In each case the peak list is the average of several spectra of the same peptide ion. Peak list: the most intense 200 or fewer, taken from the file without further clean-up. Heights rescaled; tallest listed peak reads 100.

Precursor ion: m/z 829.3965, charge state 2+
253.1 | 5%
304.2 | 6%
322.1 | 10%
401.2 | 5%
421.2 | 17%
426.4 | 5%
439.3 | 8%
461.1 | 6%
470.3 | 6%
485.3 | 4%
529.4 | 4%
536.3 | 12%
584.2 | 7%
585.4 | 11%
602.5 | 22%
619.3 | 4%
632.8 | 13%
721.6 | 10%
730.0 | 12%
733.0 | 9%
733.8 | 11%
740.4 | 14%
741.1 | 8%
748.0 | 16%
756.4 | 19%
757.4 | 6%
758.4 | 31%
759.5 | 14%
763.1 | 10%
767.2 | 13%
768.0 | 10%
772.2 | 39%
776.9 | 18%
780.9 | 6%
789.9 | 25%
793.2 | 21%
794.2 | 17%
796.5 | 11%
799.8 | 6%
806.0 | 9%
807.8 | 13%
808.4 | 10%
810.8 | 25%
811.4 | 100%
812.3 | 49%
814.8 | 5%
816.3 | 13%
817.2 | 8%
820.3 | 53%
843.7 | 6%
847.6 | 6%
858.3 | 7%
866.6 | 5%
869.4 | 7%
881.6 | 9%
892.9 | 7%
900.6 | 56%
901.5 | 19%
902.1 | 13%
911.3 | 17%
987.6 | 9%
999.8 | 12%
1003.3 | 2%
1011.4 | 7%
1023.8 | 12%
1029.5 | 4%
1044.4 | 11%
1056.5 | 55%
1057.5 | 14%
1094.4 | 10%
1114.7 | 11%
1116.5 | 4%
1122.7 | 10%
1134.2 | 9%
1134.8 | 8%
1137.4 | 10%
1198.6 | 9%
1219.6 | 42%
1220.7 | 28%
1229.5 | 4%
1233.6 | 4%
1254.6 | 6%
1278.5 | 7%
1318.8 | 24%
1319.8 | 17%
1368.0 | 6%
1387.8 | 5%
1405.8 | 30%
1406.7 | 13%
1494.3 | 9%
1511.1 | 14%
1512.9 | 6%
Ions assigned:
253.1,b2
322.1,b3-H2O
421.2,b4-H2O
439.3,b4
536.3,y4
584.2,b5-H2O
602.5,b5
740.4,b7-H2O
756.4,y6
757.4,y6 13C
758.4,b7
759.5,b7 13C
772.2,y14^2+
820.3,precursor-H2O^2+
900.6,y8
901.5,y8 13C
999.8,y9
1056.5,y10
1057.5,y10 13C
1122.7,b11
1219.6,y11
1220.7,y11 13C
1233.6,b12-H2O
1318.8,y12
1319.8,y12 13C
1387.8,y13-H2O
1405.8,y13
1406.7,y13 13C
ID: DHSVYGVGSGYEFLK [very strong]
Modified residues: none | Calculated monoisotopic mass: 1656.7784 Da | Bonds covered: 9 of 14 | Source protein: Brefeldin A resistance protein (bfr1, P41820) | Position in protein: 139-153 | Organism: Schizosaccharomyces pombe | Stretches of unproven order: G8-S9, G10-Y11, E12-K15

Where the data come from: This sample is of Schizosaccharomyces pombe origin. Fragmented by CID. Low-resolution MS/MS; allow 0.5 m/z on fragment masses.